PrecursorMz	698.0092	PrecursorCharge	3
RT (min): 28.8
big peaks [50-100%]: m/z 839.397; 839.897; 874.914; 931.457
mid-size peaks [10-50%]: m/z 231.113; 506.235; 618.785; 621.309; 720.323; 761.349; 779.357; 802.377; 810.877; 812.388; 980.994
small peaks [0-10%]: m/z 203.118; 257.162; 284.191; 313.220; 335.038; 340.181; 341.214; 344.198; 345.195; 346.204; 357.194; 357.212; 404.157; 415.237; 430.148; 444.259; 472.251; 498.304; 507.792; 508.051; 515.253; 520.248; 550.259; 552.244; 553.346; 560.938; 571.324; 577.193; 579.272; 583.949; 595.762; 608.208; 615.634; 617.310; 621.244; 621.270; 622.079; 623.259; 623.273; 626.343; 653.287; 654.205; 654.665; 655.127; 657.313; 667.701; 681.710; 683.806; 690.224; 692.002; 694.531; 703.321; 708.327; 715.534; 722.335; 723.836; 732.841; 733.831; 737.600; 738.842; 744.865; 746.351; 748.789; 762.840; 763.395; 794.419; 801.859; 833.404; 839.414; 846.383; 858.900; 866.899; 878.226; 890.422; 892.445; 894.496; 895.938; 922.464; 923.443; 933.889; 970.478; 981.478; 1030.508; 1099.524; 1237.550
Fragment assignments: 203.12 a2, 231.11 b2, 341.21 internal-VLAG, 344.20 b3, 346.20 y3, 415.24 b4, 444.26 a5, 472.25 b5, 506.24 y4, 550.26 y9^2, 571.32 b6, 618.79 y10^2, 621.27 y5, 621.31 b12-H2O^2, 692.00 prec-H2O^3, 703.32 y6-NH3, 720.32 y6, 723.84 y12-H2O^2, 732.84 y12^2, 761.35 y13^2, 802.38 y14-NH3^2, 810.88 y14^2, 833.40 y7, 839.40 y15^2, 839.90 y15^2 iso1, 874.91 y16^2, 922.46 y17-H2O^2, 931.46 y17^2, 970.48 y8, 980.99 y18^2, 1099.52 y9
Peptide call: MVLAGVGVEHEHLVDC[Carbamidomethyl]AQK - 99%
Modified residues: carbamidomethylation on C16; Calculated monoisotopic mass: 2091.0241 Da; Precursor mass error: -8.8 ppm; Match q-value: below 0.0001; Neutral mass: 2091.006 Da; Order not shown by the fragments: V8-E9, A17-K19

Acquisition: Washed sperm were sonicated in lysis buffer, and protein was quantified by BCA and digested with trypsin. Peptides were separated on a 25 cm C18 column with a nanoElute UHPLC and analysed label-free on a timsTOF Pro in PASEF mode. Sample details: organism: Macaca fascicularis; material: sperm. Protein digestion was performed with trypsin. Spectra were acquired on timsTOF Pro.